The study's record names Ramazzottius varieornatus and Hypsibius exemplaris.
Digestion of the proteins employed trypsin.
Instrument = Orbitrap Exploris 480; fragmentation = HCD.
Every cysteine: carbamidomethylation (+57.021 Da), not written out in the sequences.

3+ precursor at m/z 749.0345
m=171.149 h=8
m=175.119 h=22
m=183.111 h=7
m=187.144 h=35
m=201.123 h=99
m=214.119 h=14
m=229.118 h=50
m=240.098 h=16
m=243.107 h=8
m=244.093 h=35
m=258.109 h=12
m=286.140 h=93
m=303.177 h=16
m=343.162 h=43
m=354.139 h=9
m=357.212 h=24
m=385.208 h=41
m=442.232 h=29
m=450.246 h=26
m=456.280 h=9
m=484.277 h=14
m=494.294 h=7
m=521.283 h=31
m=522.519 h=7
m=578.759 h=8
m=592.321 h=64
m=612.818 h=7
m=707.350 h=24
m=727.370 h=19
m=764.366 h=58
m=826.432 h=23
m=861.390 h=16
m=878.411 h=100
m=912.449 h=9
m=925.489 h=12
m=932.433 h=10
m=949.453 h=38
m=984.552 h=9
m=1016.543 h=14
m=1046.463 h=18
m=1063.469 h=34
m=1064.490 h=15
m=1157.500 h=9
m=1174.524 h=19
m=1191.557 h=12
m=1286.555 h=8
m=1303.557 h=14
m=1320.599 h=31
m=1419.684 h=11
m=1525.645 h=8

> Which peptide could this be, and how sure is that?
DLGVVNEVVEQNANGDAAFQR - 0.99

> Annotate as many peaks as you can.
175.119  y1
201.123  a2
214.119  int(VN)
229.118  b2
240.098  int(EQ-H2O)
243.107  int(QN)
244.093  int(NE)
258.109  int(EQ)
286.140  b3
303.177  y2
343.162  int(VNE)
357.212  a4
385.208  b4
442.232  int(VVNE)
450.246  y3
456.280  a5
484.277  b5
521.283  y4
592.321  y5
707.350  y6
727.370  b7
764.366  y7
826.432  b8
861.390  y8-NH3
878.411  y8
925.489  b9
932.433  y9-NH3
949.453  y9
1046.463  y10-NH3
1174.524  y11-NH3
1191.557  y11
1303.557  y12-NH3
1320.599  y12
1419.684  y13